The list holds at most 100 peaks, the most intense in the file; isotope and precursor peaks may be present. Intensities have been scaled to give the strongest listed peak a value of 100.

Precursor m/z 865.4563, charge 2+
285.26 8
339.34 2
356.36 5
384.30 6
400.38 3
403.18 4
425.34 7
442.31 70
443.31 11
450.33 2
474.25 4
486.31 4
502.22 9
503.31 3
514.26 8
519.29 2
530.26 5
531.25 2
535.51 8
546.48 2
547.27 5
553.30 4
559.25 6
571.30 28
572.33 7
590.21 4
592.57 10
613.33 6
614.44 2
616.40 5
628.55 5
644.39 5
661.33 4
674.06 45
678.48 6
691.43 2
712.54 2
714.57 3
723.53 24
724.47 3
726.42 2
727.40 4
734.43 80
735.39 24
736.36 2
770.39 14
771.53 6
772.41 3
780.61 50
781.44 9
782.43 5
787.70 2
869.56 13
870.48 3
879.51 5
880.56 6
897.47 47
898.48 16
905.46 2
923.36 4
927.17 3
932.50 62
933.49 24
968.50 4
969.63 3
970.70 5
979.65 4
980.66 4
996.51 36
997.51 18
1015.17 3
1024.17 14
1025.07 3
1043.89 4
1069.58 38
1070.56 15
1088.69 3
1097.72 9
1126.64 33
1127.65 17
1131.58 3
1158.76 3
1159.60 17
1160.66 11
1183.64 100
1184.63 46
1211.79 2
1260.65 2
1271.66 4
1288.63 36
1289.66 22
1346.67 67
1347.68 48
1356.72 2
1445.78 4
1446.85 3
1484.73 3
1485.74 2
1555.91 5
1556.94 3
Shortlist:
  GLNVYGGHVVYEPVAR (99%)
Chemical formula: C79H120N22O22
Theoretical neutral mass: 1728.8948 Da
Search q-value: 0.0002
Protein: Alanine dehydrogenase (alaDH, Q6MKC3)
Position in protein: 342-357
Protein's organism: Bdellovibrio bacteriovorus
Neutral mass: 1728.898 Da
Peak assignments: 442.31: y4, 571.30: y5, 734.43: y6, 932.50: y8, 1069.58: y9, 1126.64: y10, 1183.64: y11, 592.57: y11 2+, 1346.67: y12, 674.06: y12 2+, 1445.78: y13, 723.53: y13 2+, 780.61: y14 2+, 285.26: b3, 384.30: b4, 547.27: b5, 661.33: b7, 897.47: b9, 996.51: b10, 1159.60: b11, 1288.63: b12, 1484.73: b14, 1555.91: b15, 425.34: y4-NH3, 553.30: y5-H2O, 530.26: b5-NH3, 644.39: b7-NH3, 879.51: b9-H2O, 1271.66: b12-NH3, 519.29: a5, 770.39: a8, 869.56: a9, 968.50: a10, 1131.58: a11, 1260.65: a12, 443.31: y4 M+1, 572.33: y5 M+1, 735.39: y6 M+1, 898.48: b9 M+1, 933.49: y8 M+1, 997.51: b10 M+1, 1070.56: y9 M+1, 1127.65: y10 M+1, 1160.66: b11 M+1, 1184.63: y11 M+1, 1289.66: b12 M+1, 1347.68: y12 M+1, 1446.85: y13 M+1, 1485.74: b14 M+1, 1556.94: b15 M+1

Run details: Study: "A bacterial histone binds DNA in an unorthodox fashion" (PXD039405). Conditions of this sample: organism: Bdellovibrio bacteriovorus; material: cells; extract: sucrose gradient top fraction (soluble cytosolic proteins); method: LTQ Orbitrap Velos, CID, 120 min stepped gradient. Proteolysis: trypsin. Fragmentation: CID. Fragment m/z values are accurate only to about 0.5.